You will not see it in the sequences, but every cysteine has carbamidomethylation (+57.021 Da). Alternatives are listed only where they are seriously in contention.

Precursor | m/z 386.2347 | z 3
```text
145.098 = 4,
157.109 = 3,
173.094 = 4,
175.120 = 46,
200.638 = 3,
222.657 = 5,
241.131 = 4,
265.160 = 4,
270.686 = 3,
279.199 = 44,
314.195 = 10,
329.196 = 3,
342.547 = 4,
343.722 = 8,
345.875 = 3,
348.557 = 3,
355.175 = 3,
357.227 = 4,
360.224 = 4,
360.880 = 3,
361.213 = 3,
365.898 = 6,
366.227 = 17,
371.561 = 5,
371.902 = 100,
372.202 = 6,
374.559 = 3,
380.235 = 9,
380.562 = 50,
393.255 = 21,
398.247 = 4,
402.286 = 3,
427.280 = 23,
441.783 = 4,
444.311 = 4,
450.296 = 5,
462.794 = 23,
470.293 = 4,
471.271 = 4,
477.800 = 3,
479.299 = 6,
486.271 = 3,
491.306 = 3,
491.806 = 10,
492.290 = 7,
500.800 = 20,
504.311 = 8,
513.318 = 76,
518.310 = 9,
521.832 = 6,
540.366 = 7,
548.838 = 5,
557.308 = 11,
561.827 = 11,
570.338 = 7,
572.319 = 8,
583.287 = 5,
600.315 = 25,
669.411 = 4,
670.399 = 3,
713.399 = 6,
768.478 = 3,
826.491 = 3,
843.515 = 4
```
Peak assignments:
175.12 y1 +R
444.31 y3 +LR
222.66 y3^2
279.20 y4^2 +I
343.72 y5^2 +E
393.26 y6^2 +V
521.83 y8^2 +TR
372.20 b3 +(+43.01)-ATR
471.27 b4 +V
600.32 b5 +E
713.40 b6 +I
826.49 b7 +L
157.11 y1-H2O
314.20 y2-NH3
427.28 y3-NH3
540.37 y4-NH3
270.69 y4-NH3^2
669.41 y5-NH3
768.48 y6-NH3
462.79 y7-NH3^2
513.32 y8-NH3^2
355.18 b3-NH3
583.29 b5-NH3
572.32 a5
380.24 p-H2O^3
380.56 p-NH3^3
357.23 internal-TRV
486.27 internal-TRVE
Interpretation: (+43.01)-ATRVEILRR
Estimated confidence: likely, 80%
Close rivals: none
Neutral mass: 1155.682 Da

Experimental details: Proteins were proteolysed with trypsin. MS/MS on Orbitrap Exploris 480, fragmentation by HCD.